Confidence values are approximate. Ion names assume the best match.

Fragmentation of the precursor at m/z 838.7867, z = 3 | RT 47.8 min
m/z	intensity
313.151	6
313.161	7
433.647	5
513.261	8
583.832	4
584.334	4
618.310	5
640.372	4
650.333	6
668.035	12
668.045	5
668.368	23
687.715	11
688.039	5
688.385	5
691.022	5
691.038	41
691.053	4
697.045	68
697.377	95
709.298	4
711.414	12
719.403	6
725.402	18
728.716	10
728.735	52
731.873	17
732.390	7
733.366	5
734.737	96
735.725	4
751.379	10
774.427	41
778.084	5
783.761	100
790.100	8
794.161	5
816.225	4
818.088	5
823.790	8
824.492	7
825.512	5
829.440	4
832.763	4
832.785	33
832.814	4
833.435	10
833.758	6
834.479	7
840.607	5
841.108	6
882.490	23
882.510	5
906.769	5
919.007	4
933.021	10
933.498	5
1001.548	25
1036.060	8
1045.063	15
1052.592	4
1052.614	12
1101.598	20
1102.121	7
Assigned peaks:
313.151  y2+
513.261  y4+
650.333  y5+
751.379  y6+
618.310  y10++
731.873  y12++
711.414  b7+
824.492  b8+
1052.614  b10+
583.832  b11++
640.372  b12++
882.490  b16++
933.021  b17++
1001.548  b18++
1045.063  b19++
1101.598  b20++
733.366  y6-H2O+
688.385  b13-H2O++
1036.060  b19-H2O++
832.785  precursor-H2O+++
584.334  b11++ 13C
Plausible peptides:
1. SGPRTLVLLDNLNVRDTHSLFF, good, 90%
Formula: C113H180N32O33
Theoretical neutral mass: 2513.3391 Da
Precursor mass error: -0.3 ppm
Intensity explained: 25%
Source protein: Dolichyl-diphosphooligosaccharide--protein glycosyltransferase 48 kDa subunit (Ddost, O54734)
Protein positions: 28-49
Stretches of unproven order: S1-V7, L9-D10, N13-D16

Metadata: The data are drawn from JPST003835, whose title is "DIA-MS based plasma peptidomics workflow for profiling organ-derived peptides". Organism(s): Mus musculus. Recorded for this sample: material: liver; extract: endogenous peptide extract. Protease: none. Which instrument? timsTOF HT.